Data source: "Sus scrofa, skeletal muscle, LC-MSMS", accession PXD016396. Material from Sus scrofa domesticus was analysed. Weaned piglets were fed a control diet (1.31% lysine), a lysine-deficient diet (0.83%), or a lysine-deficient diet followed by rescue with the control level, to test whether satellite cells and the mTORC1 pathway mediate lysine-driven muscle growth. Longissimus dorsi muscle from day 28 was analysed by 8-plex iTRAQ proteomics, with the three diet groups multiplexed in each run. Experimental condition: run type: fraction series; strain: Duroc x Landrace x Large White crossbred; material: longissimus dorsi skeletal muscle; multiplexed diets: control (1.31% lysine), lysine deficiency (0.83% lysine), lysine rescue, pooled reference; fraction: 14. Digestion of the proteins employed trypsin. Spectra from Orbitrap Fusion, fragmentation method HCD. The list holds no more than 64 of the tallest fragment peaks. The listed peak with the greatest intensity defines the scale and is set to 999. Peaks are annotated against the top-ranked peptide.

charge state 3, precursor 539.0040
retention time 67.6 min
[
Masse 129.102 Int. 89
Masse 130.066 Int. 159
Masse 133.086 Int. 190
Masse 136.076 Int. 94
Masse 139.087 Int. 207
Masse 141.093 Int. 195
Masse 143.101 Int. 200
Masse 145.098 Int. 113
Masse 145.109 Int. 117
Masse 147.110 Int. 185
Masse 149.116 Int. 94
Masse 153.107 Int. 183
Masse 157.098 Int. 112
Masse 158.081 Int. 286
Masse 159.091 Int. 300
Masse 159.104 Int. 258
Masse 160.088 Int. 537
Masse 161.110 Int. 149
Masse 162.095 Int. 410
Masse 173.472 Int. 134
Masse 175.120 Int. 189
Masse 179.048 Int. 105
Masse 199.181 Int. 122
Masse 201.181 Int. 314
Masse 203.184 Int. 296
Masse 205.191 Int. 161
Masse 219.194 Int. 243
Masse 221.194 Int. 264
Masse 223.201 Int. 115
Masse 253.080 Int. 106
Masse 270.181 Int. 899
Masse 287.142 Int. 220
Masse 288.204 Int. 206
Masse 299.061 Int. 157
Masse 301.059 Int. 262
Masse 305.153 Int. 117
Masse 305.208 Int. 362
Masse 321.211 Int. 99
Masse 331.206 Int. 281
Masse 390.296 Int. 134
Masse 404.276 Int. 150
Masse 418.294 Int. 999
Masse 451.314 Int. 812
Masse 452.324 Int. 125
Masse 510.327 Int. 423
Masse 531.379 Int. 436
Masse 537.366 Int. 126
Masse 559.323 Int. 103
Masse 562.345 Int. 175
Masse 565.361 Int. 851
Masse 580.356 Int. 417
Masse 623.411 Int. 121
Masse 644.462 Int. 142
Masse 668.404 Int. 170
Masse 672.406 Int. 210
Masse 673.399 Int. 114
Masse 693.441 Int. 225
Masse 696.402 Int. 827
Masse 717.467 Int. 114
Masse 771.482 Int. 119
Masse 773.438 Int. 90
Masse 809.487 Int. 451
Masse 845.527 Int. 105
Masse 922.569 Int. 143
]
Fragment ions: 305.21 is intact tag; 390.30 is a1; 418.29 is b1; 451.31 is y1; 537.37 is a2; 562.35 is y2-H2O; 565.36 is b2; 580.36 is y2; 668.40 is a3; 693.44 is y3; 696.40 is b3; 809.49 is b4; 922.57 is b5
Interpretation: (+304.21)-LFMLLLEK(+304.21) [0.99]
Modifications: an iTRAQ 8-plex tag on the N-terminus and an iTRAQ 8-plex tag on K8; Chemical formula: C63[13C]14H131N15[15N]2O17S; Calculated mass: 1614.0040 Da; Precursor error: -8.5 ppm; Matched intensity: 35%; Cleavages seen: 7 of 7; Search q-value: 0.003; Order not shown by the fragments: none